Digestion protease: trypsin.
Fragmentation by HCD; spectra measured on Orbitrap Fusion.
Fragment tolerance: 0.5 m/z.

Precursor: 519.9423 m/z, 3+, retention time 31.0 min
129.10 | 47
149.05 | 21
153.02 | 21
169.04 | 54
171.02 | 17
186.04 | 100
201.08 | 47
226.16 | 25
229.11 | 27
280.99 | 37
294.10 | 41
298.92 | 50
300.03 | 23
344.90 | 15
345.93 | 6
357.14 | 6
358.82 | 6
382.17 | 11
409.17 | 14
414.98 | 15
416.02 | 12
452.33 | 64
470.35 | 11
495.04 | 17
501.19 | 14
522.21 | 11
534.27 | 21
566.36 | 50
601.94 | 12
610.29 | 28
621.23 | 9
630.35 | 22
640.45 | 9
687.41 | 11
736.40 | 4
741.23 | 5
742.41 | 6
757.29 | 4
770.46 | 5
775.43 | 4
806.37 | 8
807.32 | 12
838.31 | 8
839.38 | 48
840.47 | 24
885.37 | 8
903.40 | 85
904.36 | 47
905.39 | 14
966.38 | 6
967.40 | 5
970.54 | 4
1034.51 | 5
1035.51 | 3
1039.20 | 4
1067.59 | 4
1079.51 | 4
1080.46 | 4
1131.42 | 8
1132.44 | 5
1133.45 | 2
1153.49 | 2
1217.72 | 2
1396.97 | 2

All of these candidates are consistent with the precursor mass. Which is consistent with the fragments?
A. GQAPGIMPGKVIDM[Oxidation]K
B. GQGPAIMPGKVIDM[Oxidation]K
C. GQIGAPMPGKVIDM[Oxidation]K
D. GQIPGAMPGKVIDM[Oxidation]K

Chosen: C (GQIGAPMPGKVIDM[Oxidation]K). Ion matches (b and y): 9 for A, 10 for B, 14 for C and 11 for D.

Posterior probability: 99%
Fragment ions:
129.10 y1-H2O
169.04 b2-NH3
186.04 b2
280.99 b3-H2O
294.10 y2
298.92 b3
409.17 y3
452.33 y8^2+
501.19 y14^3+
522.21 y4
566.36 y10^2+
601.94 y11^2+
621.23 y5
630.35 y12^2+
806.37 y7
885.37 y8-H2O
903.40 y8
904.36 y8 13C
1034.51 y9
1035.51 y9 13C
1131.42 y10
1132.44 y10 13C